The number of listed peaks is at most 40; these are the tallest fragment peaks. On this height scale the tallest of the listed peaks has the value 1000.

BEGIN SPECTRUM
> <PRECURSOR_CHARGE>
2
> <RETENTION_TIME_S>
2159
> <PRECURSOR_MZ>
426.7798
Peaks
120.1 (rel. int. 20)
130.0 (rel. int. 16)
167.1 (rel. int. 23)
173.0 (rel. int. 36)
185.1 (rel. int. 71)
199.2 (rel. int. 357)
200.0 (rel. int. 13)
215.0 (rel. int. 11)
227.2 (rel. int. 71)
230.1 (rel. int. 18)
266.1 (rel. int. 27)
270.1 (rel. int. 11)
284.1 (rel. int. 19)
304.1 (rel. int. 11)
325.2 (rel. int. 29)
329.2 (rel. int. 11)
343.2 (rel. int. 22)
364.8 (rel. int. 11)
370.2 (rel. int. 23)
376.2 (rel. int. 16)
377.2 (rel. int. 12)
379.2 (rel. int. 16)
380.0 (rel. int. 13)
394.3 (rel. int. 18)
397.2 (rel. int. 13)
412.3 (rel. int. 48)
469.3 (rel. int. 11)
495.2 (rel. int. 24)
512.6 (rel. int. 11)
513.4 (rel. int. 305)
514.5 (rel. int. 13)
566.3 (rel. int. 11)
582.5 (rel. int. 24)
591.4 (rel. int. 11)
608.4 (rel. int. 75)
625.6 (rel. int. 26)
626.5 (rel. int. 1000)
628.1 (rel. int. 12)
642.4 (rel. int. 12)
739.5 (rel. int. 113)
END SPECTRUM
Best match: LIITQVR(+10)
Estimated confidence: 0.85
Alternatives: LLLTQVR(+10) (0.15)
The sequence fits with Ile and with Leu.
Mods: a heavy SILAC label on R7; Formula: C32[13C]6H71N7[15N]4O10; Theoretical neutral mass: 851.5468 Da; Precursor error: -2.1 ppm; Residues the ladder does not order: Q5-V6
Matched peaks (first sequence): 626.5 = y5, 199.2 = a2, 513.4 = y4, 739.5 = y6, 608.4 = y5-18, 227.2 = b2, 185.1 = y1, 412.3 = y3, 495.2 = y4-18, 167.1 = y1-18, 370.2 = y6^2+, 514.5 = y4 isotope

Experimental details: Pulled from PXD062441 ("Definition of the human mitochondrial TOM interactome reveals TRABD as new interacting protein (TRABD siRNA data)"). The sample analysed here came from Homo sapiens. Experimental condition: strain: HEK293 Flp-In T-REx; material: whole cell lysate; medium: SILAC DMEM high glucose with 10% dialyzed FBS; time: 72 h after siRNA transfection; silac mix: TRABD siRNA versus non-targeting siRNA. The peptides result from digestion with trypsin. Spectra were recorded on Orbitrap Ascend using HCD fragmentation. Fragment tolerance: 0.5 m/z.